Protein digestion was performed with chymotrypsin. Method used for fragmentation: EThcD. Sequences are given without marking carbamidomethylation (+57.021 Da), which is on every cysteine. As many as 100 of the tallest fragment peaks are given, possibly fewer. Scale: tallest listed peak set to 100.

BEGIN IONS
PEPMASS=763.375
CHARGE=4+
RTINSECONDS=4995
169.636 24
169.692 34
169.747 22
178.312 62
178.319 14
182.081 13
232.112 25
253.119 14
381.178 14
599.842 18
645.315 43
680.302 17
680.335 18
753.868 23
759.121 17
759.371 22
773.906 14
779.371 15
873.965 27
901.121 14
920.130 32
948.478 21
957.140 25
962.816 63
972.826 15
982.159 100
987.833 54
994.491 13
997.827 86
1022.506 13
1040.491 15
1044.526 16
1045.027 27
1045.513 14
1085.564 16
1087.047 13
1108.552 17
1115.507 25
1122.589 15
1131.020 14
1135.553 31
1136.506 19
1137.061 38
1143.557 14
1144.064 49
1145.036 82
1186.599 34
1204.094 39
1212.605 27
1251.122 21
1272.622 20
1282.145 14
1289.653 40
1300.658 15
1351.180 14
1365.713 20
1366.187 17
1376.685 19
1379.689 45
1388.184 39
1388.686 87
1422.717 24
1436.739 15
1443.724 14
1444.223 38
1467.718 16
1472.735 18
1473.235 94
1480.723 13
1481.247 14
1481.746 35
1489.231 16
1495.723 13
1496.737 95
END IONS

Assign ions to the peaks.
182.08 = y1 +Y | 680.30 = z6 | 779.37 = z7 +V | 1204.09 = z22++ | 1282.15 = z23++ +R | 1388.18 = z25++ +DP | 957.14 = b26+++ | 645.32 = c5 | 773.91 = c13++ | 873.97 = c15++ +LS | 1044.53 = c18++ +DPE | 1108.55 = c19++ +Q | 1137.06 = c20++ +G | 1186.60 = c21++ +V | 1251.12 = c22++ +E | 1300.66 = c23++ +V | 1351.18 = c24++ +T | 901.12 = c24+++ | 1379.69 = c25++ +G | 920.13 = c25+++ | 1443.72 = c26++ +Q | 962.82 = c26+++ | 232.11 = a2 | 759.12 = parent-NH3++++ | 759.37 = parent-NH3++++ iso1 | 1045.03 = c18++ iso1 | 1388.69 = z25++ iso1 | 1444.22 = c26++ iso1

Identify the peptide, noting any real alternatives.
CVDPRHRQGPVNLLSDPEQGVEVTGQY, 99%

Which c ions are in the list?
c5, c13, c15, c18, c19, c20, c21, c22, c23, c24, c25 and c26.

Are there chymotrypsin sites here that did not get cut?
No cut occurred after L13 and L14, so the count is 2.